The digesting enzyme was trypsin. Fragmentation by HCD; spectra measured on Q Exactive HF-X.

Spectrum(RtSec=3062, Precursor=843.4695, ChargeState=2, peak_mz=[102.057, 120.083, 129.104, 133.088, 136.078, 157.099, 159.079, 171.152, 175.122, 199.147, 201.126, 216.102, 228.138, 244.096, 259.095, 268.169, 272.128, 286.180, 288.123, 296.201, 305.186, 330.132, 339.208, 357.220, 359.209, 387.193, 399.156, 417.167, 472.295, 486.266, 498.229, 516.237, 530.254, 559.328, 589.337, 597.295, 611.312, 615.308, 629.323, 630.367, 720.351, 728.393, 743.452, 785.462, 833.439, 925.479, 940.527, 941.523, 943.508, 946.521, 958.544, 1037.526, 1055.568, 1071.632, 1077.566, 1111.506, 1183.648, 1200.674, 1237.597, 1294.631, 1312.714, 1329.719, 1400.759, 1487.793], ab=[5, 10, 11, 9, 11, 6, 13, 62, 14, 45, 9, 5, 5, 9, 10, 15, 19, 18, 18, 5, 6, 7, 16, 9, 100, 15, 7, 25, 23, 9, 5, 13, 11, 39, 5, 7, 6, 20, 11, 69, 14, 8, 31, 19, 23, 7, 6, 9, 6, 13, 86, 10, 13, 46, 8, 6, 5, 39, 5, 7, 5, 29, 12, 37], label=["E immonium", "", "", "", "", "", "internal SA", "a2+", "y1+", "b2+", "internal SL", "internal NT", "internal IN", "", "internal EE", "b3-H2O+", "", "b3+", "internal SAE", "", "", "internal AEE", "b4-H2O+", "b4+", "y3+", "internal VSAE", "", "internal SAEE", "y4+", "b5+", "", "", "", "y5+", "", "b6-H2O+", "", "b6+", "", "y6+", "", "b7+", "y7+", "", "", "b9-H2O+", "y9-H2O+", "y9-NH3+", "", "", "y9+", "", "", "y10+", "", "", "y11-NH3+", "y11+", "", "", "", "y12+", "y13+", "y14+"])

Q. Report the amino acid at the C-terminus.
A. Residue: arginine (R).

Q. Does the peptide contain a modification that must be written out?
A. No, none.

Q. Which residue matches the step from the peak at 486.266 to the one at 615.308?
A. The separation is 129.042, consistent with glutamate (E) at residue mass 129.043.

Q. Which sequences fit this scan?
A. VVSAEEINTIASLPSR, firm

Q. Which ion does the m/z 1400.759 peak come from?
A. The ion at m/z 1400.759 is y13+, corresponding to the last 13 residues (AEEINTIASLPSR), charge 1+.

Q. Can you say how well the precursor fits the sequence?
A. The error is +14.8 ppm, given a calculated m/z of 843.4571.